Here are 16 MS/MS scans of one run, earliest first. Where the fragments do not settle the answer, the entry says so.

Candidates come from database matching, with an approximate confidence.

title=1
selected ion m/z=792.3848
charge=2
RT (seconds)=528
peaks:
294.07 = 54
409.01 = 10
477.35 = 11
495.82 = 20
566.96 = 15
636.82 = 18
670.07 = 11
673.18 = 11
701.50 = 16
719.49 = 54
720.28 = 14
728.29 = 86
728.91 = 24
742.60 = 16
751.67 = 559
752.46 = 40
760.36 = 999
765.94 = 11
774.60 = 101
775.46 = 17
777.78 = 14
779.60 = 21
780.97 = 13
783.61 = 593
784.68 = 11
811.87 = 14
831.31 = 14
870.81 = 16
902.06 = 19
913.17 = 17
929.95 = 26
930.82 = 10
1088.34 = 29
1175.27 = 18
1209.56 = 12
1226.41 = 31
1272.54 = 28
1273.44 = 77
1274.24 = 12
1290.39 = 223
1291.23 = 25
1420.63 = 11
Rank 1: QLRQASM(ox)VSASDM(ox)K
Match confidence: 99%
Peak assignments: precursor-18^2+ at 783.61; b12 at 1290.39; y13^2+ at 728.29; b12-17 at 1273.44; y2 at 294.07; b10 at 1088.34; b12-18 at 1272.54; b12 iso1 at 1291.23; y4 at 495.82; y3 at 409.01

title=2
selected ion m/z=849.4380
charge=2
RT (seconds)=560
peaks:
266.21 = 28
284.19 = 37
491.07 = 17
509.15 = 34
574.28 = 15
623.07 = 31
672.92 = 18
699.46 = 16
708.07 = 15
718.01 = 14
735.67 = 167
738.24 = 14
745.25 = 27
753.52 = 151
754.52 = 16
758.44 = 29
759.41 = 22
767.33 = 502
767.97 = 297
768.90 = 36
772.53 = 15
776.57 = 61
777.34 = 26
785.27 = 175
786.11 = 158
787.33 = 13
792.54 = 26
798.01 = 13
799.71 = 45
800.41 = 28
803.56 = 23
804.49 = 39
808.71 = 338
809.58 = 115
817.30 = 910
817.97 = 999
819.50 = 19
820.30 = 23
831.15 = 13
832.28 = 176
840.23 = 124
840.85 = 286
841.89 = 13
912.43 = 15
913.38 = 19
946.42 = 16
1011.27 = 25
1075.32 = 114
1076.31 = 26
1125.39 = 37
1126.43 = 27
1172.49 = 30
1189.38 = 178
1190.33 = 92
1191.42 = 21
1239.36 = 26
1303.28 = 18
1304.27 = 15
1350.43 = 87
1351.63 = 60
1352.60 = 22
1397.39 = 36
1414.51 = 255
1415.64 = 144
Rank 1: NGRVM(ox)VIC(cam)ENPKHK
Match confidence: 99%
Peak assignments: b13-18^2+ at 767.33; b12 at 1414.51; b10 at 1189.38; b12 iso1 at 1415.64; precursor-18^2+ at 840.23; b9 at 1075.32; b10 iso1 at 1190.33; y2 at 284.19; b12-17 at 1397.39; y4 at 509.15; y5 at 623.07; b10-17 at 1172.49; b9 iso1 at 1076.31; y13^2+ at 792.54

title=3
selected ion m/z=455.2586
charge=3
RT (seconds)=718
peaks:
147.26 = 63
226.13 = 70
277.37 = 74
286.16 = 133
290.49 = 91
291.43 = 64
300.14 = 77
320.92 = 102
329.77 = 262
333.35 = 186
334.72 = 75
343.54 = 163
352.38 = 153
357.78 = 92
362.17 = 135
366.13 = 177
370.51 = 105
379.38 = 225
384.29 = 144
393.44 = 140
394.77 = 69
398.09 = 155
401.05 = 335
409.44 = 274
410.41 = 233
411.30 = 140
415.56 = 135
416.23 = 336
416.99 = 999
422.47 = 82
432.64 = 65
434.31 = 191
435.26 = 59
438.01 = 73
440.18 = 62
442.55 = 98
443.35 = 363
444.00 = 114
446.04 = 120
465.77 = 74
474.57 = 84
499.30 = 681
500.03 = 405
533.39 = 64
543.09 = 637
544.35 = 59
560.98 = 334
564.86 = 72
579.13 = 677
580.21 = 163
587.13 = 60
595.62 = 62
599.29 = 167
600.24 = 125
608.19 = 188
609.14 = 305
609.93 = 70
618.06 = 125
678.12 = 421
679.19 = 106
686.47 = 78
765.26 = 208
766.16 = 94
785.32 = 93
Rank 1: DKKQVSVYPTAK
Match confidence: 99%
Peak assignments: y11^3+ at 416.99; y5 at 579.13; y6 at 678.12; b4 at 500.03; y4 at 416.23; y10^2+ at 560.98; b11^2+ at 609.14; y7 at 765.26; b5 at 599.29; b6^2+ at 343.54; y5 iso1 at 580.21; y4-18 at 398.09; b7-18^2+ at 384.29; b7^2+ at 393.44; y6 iso1 at 679.19; y7 iso1 at 766.16; b7 at 785.32; b8^2+ at 474.57; b5^2+ at 300.14; b6-18^2+ at 334.72; b8-18^2+ at 465.77; b10-18^2+ at 564.86; y8^2+ at 432.64

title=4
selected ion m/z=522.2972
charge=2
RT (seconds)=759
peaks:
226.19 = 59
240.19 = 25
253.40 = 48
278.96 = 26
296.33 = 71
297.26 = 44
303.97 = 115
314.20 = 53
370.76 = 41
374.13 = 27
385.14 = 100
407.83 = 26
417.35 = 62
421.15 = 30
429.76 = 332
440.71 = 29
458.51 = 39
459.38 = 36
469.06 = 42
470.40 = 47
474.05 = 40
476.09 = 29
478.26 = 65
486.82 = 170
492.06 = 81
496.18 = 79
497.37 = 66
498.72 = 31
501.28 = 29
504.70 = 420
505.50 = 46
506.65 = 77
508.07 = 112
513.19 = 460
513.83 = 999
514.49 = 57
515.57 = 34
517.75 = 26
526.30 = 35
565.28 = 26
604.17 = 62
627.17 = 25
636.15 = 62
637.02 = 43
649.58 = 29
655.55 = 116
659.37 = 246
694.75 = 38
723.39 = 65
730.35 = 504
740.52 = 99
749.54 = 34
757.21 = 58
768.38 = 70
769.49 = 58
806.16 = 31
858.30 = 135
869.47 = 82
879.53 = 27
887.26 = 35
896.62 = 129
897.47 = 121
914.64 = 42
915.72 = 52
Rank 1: ANKAELIER
Match confidence: 99%
Peak assignments: y6 at 730.35; precursor-18^2+ at 513.19; y7^2+ at 429.76; y5 at 659.37; y8^2+ at 486.82; y7 at 858.30; y2 at 303.97; b4 at 385.14; b7 at 740.52; b8 at 869.47; b5-18 at 496.18; b7-17 at 723.39; y3 at 417.35; b3 at 314.20; b6 at 627.17

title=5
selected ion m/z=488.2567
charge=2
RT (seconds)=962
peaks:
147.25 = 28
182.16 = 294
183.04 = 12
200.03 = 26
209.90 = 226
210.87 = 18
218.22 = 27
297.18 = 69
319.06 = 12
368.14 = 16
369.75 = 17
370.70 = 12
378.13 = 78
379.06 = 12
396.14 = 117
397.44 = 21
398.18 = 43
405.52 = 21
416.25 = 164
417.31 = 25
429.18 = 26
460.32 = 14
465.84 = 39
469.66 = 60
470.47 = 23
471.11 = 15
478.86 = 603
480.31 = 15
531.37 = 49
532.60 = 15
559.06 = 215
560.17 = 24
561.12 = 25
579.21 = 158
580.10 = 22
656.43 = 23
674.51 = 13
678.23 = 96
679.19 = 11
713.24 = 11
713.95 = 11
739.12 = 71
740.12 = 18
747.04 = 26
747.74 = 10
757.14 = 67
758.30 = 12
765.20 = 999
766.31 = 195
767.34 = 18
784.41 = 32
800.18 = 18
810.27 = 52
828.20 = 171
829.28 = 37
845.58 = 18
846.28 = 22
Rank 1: (pyro)-QVSVYPTAK
Match confidence: 90%
Peak assignments: y7 at 765.20; precursor-18^2+ at 478.86; y7 iso1 at 766.31; y4 at 416.25; y5 at 579.21; y6 at 678.23; y4-18 at 398.18; y2 at 218.22; y4 iso1 at 417.31; y5-18 at 561.12; y8-18 at 846.28; y5 iso1 at 580.10; y6 iso1 at 679.19

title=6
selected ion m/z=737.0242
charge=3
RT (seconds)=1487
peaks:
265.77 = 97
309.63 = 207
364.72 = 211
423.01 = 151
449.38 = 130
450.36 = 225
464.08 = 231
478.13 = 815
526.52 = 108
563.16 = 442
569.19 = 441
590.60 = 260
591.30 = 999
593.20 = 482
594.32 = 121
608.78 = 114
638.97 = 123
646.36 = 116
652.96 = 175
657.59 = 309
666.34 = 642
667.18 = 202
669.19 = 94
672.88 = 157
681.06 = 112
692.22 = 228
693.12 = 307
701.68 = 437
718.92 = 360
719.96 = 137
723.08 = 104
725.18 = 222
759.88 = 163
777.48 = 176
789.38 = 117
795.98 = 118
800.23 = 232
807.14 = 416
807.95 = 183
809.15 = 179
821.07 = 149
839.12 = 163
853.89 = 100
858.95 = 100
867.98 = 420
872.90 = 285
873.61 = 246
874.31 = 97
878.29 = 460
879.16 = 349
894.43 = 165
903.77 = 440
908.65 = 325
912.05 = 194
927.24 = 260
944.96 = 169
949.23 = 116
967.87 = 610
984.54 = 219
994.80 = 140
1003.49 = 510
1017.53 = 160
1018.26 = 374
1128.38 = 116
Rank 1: EIAETKM(ox)VDLNAADVEAAM(ox)R
Match confidence: 90%
Peak assignments: b12^2+ at 666.34; y5 at 593.20; y8 at 878.29; b13^2+ at 701.68; y7 at 807.14; b19^2+ at 1018.26; b17^2+ at 908.65; b16^2+ at 873.61; y4 at 464.08; y6 at 692.22; y7 iso1 at 807.95; y5 iso1 at 594.32; y9 at 949.23; y12^2+ at 646.36

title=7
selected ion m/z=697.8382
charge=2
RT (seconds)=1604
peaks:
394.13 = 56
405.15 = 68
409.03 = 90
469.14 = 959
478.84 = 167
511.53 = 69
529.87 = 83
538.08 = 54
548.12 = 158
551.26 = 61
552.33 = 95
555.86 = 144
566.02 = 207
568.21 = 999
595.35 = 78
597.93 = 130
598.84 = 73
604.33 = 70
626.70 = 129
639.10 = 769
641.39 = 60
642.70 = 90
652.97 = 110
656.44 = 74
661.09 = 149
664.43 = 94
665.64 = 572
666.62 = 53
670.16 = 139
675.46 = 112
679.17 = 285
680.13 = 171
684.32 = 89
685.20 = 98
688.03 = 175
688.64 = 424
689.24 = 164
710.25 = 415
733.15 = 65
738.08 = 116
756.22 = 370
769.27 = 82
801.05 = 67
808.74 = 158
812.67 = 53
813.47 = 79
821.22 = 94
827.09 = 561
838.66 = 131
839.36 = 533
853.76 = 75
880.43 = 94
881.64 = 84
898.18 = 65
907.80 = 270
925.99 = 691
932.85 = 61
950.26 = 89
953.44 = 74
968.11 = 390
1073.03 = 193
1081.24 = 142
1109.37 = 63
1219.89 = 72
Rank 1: EALLEEAAVM(ox)M(ox)R
Match confidence: 99%
Peak assignments: y4 at 568.21; y3 at 469.14; y5 at 639.10; b8 at 827.09; y7 at 839.36; precursor-18^2+ at 688.64; y6 at 710.25; y8 at 968.11; b7 at 756.22; b5 at 555.86; y9 at 1081.24; y10^2+ at 597.93; b7-18 at 738.08; b6 at 685.20; y7-18 at 821.22; b4-18 at 409.03; y8-18 at 950.26; b5-18 at 538.08

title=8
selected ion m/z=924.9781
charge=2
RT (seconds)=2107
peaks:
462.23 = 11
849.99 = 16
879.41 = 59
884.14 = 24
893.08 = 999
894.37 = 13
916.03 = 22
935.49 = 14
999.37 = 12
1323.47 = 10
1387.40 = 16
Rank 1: M(ox)RLNIILEC(cam)VETGER
Match confidence: 60%
Next best: none of these (40%)
Peak assignments: precursor-18^2+ at 916.03; b11 at 1387.40; b8 at 999.37

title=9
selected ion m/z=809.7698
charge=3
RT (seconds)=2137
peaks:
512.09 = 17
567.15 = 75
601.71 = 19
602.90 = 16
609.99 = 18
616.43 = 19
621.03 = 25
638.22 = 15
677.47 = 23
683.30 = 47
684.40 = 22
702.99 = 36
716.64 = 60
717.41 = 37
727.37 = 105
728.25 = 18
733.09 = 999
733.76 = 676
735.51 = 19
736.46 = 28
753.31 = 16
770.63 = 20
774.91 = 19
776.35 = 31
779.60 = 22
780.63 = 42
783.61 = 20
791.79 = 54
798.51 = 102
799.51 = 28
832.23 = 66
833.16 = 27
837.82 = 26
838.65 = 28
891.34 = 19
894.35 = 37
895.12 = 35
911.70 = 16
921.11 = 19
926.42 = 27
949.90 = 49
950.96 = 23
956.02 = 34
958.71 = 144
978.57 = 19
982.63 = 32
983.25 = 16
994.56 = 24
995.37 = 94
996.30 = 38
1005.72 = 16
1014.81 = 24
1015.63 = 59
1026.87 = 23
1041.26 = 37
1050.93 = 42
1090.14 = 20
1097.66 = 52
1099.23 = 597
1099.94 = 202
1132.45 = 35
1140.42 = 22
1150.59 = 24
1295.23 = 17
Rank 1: TEPALQIDKLSVHYGEEVALSK
Match confidence: 99%
Peak assignments: y20^3+ at 733.09; y20^2+ at 1099.23; y17^2+ at 958.71; y20-18^3+ or y20-17^3+ at 727.37; b14^2+ at 798.51; y9 at 995.37; y8 at 832.23; b20^2+ at 1097.66; y16^2+ at 894.35; y10 at 1132.45; b17^2+ at 956.02; y8 iso1 at 833.16; y15^2+ at 837.82

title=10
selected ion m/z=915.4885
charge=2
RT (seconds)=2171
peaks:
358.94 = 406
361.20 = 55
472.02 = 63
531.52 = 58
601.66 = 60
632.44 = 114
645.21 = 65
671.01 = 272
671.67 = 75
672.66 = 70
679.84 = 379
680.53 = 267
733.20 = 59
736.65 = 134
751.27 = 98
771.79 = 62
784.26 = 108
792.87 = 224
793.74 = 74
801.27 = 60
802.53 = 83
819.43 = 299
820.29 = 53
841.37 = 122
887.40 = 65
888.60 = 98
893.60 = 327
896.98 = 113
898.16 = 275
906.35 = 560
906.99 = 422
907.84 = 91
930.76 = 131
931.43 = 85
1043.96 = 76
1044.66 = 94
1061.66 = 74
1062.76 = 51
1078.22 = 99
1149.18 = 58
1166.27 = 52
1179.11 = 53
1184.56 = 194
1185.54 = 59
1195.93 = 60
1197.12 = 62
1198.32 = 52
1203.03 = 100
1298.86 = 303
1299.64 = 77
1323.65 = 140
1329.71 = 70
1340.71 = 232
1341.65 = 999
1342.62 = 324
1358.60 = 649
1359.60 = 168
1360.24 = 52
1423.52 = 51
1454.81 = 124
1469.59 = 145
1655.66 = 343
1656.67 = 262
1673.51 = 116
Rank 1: MNLIPTVIEQSSRGER
Match confidence: 90%
Peak assignments: y12 at 1358.60; precursor-18^2+ at 906.35; b3 at 358.94; y12^2+ at 679.84; b15 at 1655.66; y7 or b15-18^2+ at 819.43; b15 iso1 at 1656.67; y14^2+ at 792.87; y12 iso1 at 1359.60; b13 at 1469.59; b7-18 at 751.27; b4 at 472.02; y7-18 at 801.27; y3 at 361.20

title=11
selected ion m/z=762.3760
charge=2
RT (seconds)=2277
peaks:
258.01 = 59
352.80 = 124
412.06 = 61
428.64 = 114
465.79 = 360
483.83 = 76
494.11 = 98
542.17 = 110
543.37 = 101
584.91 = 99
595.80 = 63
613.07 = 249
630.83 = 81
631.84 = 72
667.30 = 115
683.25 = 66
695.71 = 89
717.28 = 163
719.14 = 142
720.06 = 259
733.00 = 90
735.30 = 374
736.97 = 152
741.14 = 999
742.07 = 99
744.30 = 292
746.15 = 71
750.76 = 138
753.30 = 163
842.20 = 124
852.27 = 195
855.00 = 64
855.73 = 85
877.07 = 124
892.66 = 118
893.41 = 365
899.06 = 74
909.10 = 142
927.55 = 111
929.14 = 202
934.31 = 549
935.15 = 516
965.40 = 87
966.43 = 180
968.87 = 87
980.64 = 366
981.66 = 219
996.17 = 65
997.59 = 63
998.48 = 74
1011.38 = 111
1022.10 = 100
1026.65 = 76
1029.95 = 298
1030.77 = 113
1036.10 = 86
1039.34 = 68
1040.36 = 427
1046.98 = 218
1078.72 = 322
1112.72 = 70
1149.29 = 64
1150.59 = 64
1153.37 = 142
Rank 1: EQLIFPEVDYDR
Match confidence: 90%
Peak assignments: y8 at 1040.36; y7 at 893.41; precursor-18^2+ at 753.30; y9 at 1153.37; y5 at 667.30; b2 at 258.01

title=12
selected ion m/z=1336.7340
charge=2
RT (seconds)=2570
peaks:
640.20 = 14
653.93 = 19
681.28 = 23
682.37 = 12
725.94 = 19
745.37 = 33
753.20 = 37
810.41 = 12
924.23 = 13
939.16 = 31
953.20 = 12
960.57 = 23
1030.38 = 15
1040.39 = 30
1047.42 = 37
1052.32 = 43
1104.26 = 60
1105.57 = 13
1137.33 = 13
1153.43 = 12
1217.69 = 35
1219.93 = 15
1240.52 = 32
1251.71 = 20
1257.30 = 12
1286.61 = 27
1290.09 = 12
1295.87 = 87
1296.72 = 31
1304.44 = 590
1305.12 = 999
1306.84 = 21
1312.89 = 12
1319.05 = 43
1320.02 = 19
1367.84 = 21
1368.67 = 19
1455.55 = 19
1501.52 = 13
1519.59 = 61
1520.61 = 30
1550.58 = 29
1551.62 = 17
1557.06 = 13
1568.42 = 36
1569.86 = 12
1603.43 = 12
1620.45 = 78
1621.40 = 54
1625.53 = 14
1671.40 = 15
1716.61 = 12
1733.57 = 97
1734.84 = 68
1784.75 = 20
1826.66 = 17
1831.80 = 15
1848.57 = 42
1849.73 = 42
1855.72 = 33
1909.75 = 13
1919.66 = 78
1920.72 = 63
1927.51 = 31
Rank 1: AVVELAGIADITSKSLGSNTPINM(ox)VR
Match confidence: 99%
Peak assignments: y12 at 1304.44; y16 at 1733.57; y15 at 1620.45; y18 at 1919.66; y18 iso1 at 1920.72; y14 at 1519.59; y10 at 1104.26; y15 iso1 at 1621.40; b11 at 1052.32; y17 iso1 at 1849.73; y17 at 1848.57; y9 at 1047.42; b8 at 753.20; y6 at 745.37; b13 at 1240.52; b10 at 939.16; y14 iso1 at 1520.61; b16-18 at 1550.58

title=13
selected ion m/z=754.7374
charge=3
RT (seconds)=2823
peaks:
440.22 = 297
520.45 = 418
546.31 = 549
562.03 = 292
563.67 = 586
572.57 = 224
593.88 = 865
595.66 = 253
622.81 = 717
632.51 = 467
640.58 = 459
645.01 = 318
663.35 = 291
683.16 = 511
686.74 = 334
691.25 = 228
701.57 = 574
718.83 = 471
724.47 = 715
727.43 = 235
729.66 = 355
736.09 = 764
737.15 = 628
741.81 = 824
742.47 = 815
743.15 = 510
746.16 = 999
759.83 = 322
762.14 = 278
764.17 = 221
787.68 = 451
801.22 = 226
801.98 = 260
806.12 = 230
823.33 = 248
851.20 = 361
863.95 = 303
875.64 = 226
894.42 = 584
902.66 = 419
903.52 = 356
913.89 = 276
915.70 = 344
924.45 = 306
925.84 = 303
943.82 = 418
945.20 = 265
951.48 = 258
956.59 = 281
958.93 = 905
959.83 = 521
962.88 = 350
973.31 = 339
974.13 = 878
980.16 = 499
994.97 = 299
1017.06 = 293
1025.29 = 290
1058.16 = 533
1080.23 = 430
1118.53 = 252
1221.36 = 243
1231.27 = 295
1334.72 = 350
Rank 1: QSIESLFGVDVKNVNIMNVR
Match confidence: 90%
Peak assignments: y10^2+ at 593.88; y5 at 632.51; y13^2+ at 729.66; b18^2+ at 994.97; b4-18 at 440.22

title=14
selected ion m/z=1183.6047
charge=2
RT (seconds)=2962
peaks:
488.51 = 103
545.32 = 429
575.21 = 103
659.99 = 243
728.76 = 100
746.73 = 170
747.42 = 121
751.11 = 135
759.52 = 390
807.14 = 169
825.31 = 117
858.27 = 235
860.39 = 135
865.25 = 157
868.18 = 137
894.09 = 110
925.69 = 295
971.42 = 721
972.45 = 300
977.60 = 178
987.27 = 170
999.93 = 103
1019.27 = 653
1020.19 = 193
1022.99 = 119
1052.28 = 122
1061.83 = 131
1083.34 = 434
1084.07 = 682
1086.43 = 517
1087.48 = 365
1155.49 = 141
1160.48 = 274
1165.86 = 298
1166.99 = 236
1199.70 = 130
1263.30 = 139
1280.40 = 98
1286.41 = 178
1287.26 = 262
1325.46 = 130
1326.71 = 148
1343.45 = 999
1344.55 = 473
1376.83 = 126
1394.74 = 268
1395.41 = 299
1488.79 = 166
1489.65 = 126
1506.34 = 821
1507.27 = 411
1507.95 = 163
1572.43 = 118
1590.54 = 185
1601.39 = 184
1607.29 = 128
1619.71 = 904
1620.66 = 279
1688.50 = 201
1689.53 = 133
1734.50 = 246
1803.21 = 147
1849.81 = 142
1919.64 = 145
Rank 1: AEETSNDLYGSIDLVVDKLER
Match confidence: 99%
Peak assignments: y12 at 1343.45; y14 at 1619.71; y13 at 1506.34; y8 at 971.42; y18^2+ at 1019.27; y9 at 1086.43; y12 iso1 at 1344.55; y19^2+ at 1083.34; y4 at 545.32; y13 iso1 at 1507.27; y6 at 759.52; y9 iso1 at 1087.48; y8 iso1 at 972.45; b13 at 1395.41; y14 iso1 at 1620.66; y5 at 659.99; y7 at 858.27; b16-18 at 1688.50; b15-17 at 1590.54; y11 at 1286.41; b12-17 at 1263.30; b8 at 860.39; b16-18 iso1 at 1689.53; y10 at 1199.70; a10 at 1052.28; b12 at 1280.40

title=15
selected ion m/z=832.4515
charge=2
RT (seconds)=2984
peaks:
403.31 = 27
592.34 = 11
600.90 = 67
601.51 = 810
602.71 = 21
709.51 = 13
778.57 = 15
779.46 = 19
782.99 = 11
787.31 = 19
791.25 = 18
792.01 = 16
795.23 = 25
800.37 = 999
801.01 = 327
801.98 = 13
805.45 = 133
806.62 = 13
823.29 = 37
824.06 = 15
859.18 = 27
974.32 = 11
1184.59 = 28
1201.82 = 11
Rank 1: VM(ox)TDPIADFLTRIR
Match confidence: 90%
Peak assignments: y10^2+ at 601.51; y6 at 805.45; precursor-18^2+ at 823.29; y10-17 at 1184.59; b8 at 859.18; y6 iso1 at 806.62

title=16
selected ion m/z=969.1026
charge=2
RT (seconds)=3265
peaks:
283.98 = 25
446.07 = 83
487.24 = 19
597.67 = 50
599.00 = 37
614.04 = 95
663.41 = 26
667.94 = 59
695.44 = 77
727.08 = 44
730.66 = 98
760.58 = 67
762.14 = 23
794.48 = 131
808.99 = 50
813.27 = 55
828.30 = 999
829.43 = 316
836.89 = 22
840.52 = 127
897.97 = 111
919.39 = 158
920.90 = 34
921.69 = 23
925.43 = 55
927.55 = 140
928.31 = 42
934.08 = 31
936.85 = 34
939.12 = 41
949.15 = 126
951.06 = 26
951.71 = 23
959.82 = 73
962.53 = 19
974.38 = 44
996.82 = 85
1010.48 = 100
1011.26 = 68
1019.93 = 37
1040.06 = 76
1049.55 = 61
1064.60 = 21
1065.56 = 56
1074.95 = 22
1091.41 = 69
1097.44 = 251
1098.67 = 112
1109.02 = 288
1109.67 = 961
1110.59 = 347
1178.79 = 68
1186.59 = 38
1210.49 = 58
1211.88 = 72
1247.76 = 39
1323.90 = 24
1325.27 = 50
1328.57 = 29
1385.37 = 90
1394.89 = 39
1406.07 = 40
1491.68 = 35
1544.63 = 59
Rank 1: STLLKAILGLVPPTTGSIR
Match confidence: 99%
Peak assignments: y8 at 828.30; b11 at 1109.67; b11 iso1 at 1110.59; y8 iso1 at 829.43; y11 at 1097.44; y9 at 927.55; b8 at 840.52; b10 at 1010.48; b6 at 614.04; a12 at 1178.79; y12 at 1210.49; y14 at 1394.89; b3-18 at 283.98; y13 at 1323.90

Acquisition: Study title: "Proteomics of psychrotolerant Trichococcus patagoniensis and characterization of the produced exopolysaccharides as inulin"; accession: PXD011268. Organism of origin: Trichococcus patagoniensis. The study examines cold adaptation in the psychrotolerant bacterium Trichococcus patagoniensis, which grows best at 30 °C but can grow below 0 °C and produces exopolysaccharide in the cold. Proteomes of cells grown at 0 °C and 30 °C were compared in quadruplicate cultures. Each sample was split into 4 gel slices, and the exopolysaccharide was characterised. Conditions of this sample: strain: DSM 18806T; material: cells; treatment: growth at 0 °C; extract: French press lysate, in-gel tryptic digest; fraction: gel slice d. Enzyme used for proteolysis: trypsin. The instrument in this experiment was LTQ Orbitrap; ions were fragmented by CID. The fragment scans are low resolution (about ±0.5 m/z).